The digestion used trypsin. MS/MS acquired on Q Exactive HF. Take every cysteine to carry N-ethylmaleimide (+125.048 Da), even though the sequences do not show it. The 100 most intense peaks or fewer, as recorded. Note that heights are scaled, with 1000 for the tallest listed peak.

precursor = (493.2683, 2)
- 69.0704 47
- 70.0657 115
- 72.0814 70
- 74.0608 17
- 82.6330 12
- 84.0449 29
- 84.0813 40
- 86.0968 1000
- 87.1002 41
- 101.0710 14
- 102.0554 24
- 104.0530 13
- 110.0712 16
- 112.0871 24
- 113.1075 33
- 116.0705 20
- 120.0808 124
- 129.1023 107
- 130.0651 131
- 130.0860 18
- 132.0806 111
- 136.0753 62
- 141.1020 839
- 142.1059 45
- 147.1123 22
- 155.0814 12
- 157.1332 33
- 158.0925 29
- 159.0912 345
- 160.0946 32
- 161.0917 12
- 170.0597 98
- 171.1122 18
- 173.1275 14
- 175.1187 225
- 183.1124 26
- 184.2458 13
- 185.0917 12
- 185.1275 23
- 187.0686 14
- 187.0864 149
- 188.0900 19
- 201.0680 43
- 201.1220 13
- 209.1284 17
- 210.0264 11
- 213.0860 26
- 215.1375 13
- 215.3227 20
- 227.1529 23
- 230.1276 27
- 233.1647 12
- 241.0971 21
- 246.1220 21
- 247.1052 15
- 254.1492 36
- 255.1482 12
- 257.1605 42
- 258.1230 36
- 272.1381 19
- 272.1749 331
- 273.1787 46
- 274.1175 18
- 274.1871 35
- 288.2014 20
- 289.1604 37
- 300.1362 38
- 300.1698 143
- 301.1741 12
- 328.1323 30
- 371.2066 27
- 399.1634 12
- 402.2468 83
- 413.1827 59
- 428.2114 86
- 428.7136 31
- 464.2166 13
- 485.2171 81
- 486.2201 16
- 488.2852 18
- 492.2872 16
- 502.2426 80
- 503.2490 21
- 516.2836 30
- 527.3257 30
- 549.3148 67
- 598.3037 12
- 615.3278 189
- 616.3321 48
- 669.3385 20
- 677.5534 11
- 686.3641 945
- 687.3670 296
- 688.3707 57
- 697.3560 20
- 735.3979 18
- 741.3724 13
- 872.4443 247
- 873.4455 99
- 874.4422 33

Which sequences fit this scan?
IWAICVR
Confidence in the match: confident, 99%

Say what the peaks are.
175.12 [y1], 274.19 [y2], 502.24 [y3], 615.33 [y4], 686.36 [y5], 872.44 [y6], 300.17 [b2], 371.21 [b3], 158.09 [y1-NH3], 257.16 [y2-NH3], 485.22 [y3-NH3], 598.30 [y4-NH3], 669.34 [y5-NH3], 428.21 [y6-NH3 2+], 272.17 [a2], 157.13 [int. AI-CO], 185.13 [int. AI], 230.13 [int. WA-CO], 258.12 [int. WA], 300.14 [int. CV-CO], 328.13 [int. CV], 413.18 [int. AIC], 72.08 [immonium V], 86.10 [immonium L/I], 112.09 [immonium R-NH3], 159.09 [immonium W], 87.10 [immonium L/I isotope], 160.09 [immonium W isotope], 273.18 [a2 isotope], 301.17 [b2 isotope], 428.71 [y6-NH3 2+ isotope], 486.22 [y3-NH3 isotope], 503.25 [y3 isotope], 616.33 [y4 isotope], 687.37 [y5 isotope], 688.37 [y5 2nd isotope], 873.45 [y6 isotope], 874.44 [y6 2nd isotope]

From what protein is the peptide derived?
Carnitine O-palmitoyltransferase 1, muscle isoform (Cpt1b, Q63704), residues 151 to 157 (shared; other genes: 1).

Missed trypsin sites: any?
No missed cleavages.

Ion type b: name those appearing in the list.
b2 and b3.